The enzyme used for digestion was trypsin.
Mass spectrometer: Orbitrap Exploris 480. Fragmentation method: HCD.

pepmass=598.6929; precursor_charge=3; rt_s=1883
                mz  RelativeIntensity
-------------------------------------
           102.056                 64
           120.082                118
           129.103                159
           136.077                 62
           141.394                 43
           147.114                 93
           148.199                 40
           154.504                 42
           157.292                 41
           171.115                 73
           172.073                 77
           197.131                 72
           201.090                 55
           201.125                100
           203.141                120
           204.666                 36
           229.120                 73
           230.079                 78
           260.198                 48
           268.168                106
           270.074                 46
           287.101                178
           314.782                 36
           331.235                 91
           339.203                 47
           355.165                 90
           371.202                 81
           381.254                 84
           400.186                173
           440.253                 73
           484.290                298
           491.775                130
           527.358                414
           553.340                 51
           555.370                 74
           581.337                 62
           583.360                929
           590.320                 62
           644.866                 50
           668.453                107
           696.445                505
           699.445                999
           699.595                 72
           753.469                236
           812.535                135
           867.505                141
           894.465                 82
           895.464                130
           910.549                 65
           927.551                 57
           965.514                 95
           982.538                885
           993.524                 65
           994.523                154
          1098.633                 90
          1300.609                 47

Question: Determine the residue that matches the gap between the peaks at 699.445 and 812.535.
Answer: The step is 113.090; leucine or isoleucine (L/I) has residue mass 113.084 and matches it.

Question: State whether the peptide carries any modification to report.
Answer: No.

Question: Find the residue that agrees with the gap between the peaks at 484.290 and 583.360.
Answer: The difference is 99.070, which corresponds to valine (V), residue mass 99.068.

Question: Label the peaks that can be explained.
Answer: 147.114 [y1 +K] | 260.198 [y2 +I] | 331.235 [y3 +A] | 527.358 [y5 +PV] | 699.445 [y7 +TA] | 812.535 [y8 +I] | 927.551 [y9 +D] | 1098.633 [y11 +GN] | 371.202 [b3 +RVD] | 484.290 [b4 +L] | 583.360 [b5 +V] | 696.445 [b6 +L] | 753.469 [b7 +G] | 867.505 [b8 +N] | 982.538 [b9 +D] | 491.775 [b9²⁺] | 129.103 [y1-H2O] | 965.514 [b9-NH3] | 590.320 [b11-NH3²⁺] | 668.453 [a6] | 171.115 [int. LG] | 172.073 [int. GN] | 197.131 [int. PV] | 201.125 [int. DL-CO] | 229.120 [int. DL] | 230.079 [int. ND] | 268.168 [int. APV] | 287.101 [int. GND] | 339.203 [int. APVA] | 381.254 [int. PVAI] | 400.186 [int. LGND]

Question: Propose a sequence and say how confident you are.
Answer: RVDLVLGNDITAPVAIK - 0.99

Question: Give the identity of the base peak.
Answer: mz=699.445; ion=y7; description=the last 7 residues (TAPVAIK), charge 1+

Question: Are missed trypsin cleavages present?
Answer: 1 left uncut: after R1.

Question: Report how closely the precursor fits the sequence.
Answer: The theoretical value, m/z 598.6876, yields a relative error of +8.8 ppm.